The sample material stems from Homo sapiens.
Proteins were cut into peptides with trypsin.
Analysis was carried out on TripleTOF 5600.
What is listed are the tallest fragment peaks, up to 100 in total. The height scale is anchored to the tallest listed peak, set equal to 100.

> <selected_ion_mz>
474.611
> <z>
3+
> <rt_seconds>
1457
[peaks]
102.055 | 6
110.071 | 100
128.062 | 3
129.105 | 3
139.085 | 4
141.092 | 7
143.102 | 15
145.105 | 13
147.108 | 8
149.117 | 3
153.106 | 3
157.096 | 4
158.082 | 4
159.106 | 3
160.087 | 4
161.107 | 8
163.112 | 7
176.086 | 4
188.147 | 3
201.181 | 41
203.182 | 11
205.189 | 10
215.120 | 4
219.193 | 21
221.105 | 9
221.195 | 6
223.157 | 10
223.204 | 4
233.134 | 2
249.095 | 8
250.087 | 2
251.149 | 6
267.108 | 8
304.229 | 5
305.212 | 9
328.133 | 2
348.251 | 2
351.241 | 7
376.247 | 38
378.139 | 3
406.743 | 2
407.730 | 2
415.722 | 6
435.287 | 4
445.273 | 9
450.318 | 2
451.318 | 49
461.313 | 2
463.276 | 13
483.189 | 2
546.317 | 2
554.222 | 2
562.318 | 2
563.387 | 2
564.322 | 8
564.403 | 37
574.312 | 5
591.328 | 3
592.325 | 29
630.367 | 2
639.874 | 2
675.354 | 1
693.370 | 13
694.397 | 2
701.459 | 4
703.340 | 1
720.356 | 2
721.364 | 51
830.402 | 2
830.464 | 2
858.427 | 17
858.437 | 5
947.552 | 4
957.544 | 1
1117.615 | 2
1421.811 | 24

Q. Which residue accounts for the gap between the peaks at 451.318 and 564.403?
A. The step is 113.085; leucine or isoleucine (L/I) has residue mass 113.084 and matches it.

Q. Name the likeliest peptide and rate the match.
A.
  (itraq8)-ASEEHLK(itraq8) (confidence 0.99)

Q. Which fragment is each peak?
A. 451.318: y1+, 564.403: y2+, 701.459: y3+, 376.247: b1+, 463.276: b2+, 592.325: b3+, 721.364: b4+, 858.427: b5+, 406.743: y4-H2O++, 445.273: b2-H2O+, 574.312: b3-H2O+, 348.251: a1+, 435.287: a2+, 564.322: a3+, 693.370: a4+, 1421.811: p+, 223.157: internal HL-CO, 251.149: internal HL, 267.108: internal EH, 102.055: Imm-E, 110.071: Imm-H, 305.212: whole tag

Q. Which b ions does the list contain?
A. b1, b2, b3, b4 and b5.